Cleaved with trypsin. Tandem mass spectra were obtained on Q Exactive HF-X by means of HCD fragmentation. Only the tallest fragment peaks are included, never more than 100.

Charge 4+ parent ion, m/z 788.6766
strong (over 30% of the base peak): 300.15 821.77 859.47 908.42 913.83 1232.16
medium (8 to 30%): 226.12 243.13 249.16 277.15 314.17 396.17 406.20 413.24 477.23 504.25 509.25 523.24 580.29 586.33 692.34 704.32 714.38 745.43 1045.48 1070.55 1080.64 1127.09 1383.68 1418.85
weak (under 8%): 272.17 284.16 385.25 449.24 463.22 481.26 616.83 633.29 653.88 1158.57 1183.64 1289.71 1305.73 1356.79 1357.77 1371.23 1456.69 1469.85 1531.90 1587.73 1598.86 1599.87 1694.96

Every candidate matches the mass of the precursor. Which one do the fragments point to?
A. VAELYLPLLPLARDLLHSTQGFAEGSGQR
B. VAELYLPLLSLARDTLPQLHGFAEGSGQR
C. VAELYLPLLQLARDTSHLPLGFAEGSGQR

Candidate B. Matched b and y ions per candidate: 13 for A, 17 for B and 13 for C.

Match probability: 0.99
What each peak is: 226.12 is PQ internal, 243.13 is EL internal, 249.16 is LY-CO internal, 277.15 is LY internal, 300.15 is b3, 314.17 is AEL internal, 385.25 is a4, 406.20 is ELY internal, 413.24 is b4, 477.23 is AELY internal, 504.25 is y5, 523.24 is y10 2+, 633.29 is y6, 692.34 is y13 2+, 821.77 is y23 3+, 859.47 is y24 3+, 908.42 is y9, 913.83 is y25 3+, 1045.48 is y10, 1070.55 is y20 2+, 1127.09 is y21 2+, 1158.57 is y11, 1183.64 is y22 2+, 1232.16 is y23 2+, 1383.68 is y13